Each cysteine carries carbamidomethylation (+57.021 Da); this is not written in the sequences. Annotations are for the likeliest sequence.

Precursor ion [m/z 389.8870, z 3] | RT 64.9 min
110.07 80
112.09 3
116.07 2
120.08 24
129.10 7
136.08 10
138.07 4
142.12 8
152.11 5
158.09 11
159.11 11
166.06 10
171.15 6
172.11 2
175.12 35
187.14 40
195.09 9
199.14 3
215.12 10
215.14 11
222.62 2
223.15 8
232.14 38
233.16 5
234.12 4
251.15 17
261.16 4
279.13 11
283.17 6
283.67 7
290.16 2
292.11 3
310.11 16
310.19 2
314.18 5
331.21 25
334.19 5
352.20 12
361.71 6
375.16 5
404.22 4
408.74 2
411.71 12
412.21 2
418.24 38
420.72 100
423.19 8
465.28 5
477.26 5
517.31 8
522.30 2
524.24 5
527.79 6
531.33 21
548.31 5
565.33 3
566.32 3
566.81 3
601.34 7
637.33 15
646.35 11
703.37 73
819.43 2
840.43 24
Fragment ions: y1 at 175.12; y2 at 232.14; y3 at 331.21; y4 at 418.24; y5 at 531.33; y6 at 646.35; y7 at 703.37; y8 at 840.43; y8²⁺ at 420.72; y9²⁺ at 477.26; y10²⁺ at 527.79; b2 at 215.14; b4 at 465.28; b5 at 522.30; b6 at 637.33; y1-NH3 at 158.09; y2-NH3 at 215.12; y3-NH3 at 314.18; y8-H2O²⁺ at 411.71; b8-H2O at 819.43; a2 at 187.14; internal HG at 195.09; internal IH-CO at 223.15; internal IH at 251.15; internal HGD at 310.11; internal TIH-H2O at 334.19; internal TIH at 352.20; immonium H at 110.07; immonium R-NH3 at 112.09
Candidate sequences: {"LTIHGDLSVGR": 0.99}
Modifications: none
Molecular formula: C50H86N16O16
Monoisotopic mass: 1166.6408 Da
Precursor mass error: -1.4 ppm
Share of listed intensity explained: 76%
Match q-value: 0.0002
Residues whose order the peaks leave open: none

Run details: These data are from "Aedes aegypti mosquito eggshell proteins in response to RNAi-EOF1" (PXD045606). The sample is from Aedes aegypti aegypti. Conditions of this sample: material: eggshell from mature ovarian follicles; extract: 6 M guanidine hydrochloride extraction, gel band; time: 4 days after blood meal. Protease: trypsin. Which instrument? Q Exactive Plus.